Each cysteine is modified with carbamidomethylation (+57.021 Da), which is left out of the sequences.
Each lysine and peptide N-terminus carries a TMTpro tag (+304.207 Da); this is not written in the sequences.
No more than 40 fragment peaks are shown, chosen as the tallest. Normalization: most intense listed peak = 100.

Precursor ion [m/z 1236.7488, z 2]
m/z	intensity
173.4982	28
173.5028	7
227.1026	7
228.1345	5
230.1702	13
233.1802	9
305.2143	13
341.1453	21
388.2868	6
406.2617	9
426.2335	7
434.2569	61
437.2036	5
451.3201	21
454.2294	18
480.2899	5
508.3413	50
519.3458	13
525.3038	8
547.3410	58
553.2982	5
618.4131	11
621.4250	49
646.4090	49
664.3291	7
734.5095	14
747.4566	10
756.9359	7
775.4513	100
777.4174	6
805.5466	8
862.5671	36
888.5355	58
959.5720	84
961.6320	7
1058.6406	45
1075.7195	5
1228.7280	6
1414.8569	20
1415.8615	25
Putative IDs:
- ELVEIAVPENLVGAILGK (99%)
Modified residues: only the fixed ones; Matched intensity: 87%; From protein: NOVA alternative splicing regulator 2 (Nova2, F1M4H5); Protein positions: 471-488; Protein's organism: Rattus norvegicus; Precursor neutral mass: 2471.483 Da
Assignments: 451.3201 is y1 +K, 508.3413 is y2 +G, 621.4250 is y3 +L, 734.5095 is y4 +I, 805.5466 is y5 +A, 862.5671 is y6 +G, 961.6320 is y7 +V, 1414.8569 is y11, 434.2569 is b1 +E, 547.3410 is b2 +L, 646.4090 is b3 +V, 775.4513 is b4 +E, 888.5355 is b5 +I, 959.5720 is b6 +A, 1058.6406 is b7 +V, 406.2617 is a1, 519.3458 is a2, 618.4131 is a3, 747.4566 is a4, 227.1026 is int PE, 228.1345 is int NL, 341.1453 is int PEN, 454.2294 is int PENL, 553.2982 is int PENLV, 305.2143 is whole tag, 1415.8615 is y11 isotope

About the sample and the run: The sample was prepared from Rattus norvegicus. Proteins were subjected to digestion with trypsin. Spectra were recorded on Orbitrap Fusion using HCD fragmentation.